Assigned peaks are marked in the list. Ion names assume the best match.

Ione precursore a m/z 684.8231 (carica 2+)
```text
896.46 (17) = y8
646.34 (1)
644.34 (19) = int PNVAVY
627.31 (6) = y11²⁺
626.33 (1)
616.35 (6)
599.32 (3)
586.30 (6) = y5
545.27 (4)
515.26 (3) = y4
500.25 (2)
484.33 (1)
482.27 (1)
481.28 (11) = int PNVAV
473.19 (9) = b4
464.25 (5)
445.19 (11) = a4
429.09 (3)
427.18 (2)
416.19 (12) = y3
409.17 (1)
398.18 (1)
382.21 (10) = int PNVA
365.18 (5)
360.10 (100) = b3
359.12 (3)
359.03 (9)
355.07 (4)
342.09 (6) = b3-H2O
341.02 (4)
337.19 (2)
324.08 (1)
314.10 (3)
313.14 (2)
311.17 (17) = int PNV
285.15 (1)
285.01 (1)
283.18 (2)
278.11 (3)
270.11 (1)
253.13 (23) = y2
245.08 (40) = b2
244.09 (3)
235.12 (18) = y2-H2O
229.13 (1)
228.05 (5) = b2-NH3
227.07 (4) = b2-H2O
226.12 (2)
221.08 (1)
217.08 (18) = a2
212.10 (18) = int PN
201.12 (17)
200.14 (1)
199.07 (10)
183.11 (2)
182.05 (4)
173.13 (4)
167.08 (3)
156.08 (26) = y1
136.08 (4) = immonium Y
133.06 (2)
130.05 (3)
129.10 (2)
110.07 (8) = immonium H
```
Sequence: N[+0.9840]EDIPNVAVYPH
Probability: 0.99
Formula: C61H89N15O21; Mass error: -3.0 ppm; Protein: Sodium/potassium-transporting ATPase subunit beta-3 (ATP1B3, P54709); Protein's organism: Homo sapiens

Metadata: This one is from Homo sapiens. The method of fragmentation was HCD.